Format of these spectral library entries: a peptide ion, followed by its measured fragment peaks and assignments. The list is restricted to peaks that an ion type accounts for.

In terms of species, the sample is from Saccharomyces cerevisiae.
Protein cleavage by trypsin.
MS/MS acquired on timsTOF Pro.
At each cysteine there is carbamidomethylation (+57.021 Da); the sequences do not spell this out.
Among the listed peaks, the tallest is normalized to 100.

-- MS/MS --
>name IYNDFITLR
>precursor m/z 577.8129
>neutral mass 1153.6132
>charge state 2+
> 249.158   23% a2
> 277.154   6% b2
> 278.115   1% int YN
> 372.224   1% y3-NH3
> 377.145   5% int NDF
> 389.249   14% y3
> 391.198   2% b3
> 393.140   10% int YND
> 485.309   1% y4-NH3
> 490.231   1% int NDFI
> 502.333   28% y4
> 506.222   5% b4
> 540.206   3% int YNDF
> 625.296   3% a5
> 649.400   44% y5
> 653.295   3% b5
> 764.428   41% y6
> 860.462   4% y7-H2O
> 861.440   4% y7-NH3
> 878.471   100% y7
> 1024.510   2% y8-NH3
> 1041.539   30% y8
> 1154.618   7% prec
Confidence: high

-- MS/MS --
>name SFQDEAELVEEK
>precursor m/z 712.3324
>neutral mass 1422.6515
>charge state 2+
> 387.184   24% y3-H2O
> 405.198   31% y3
> 478.187   25% b4
> 504.268   91% y4
> 595.280   87% y10++
> 595.786   97% y10++ isotope
> 607.233   24% b5
> 617.350   56% y5
> 660.295   21% y11-NH3++
> 668.822   20% y11++
> 746.381   15% y6
> 817.426   40% y7
> 946.472   26% y8
> 1061.487   20% y9
> 1171.548   100% y10-H2O
Confidence: high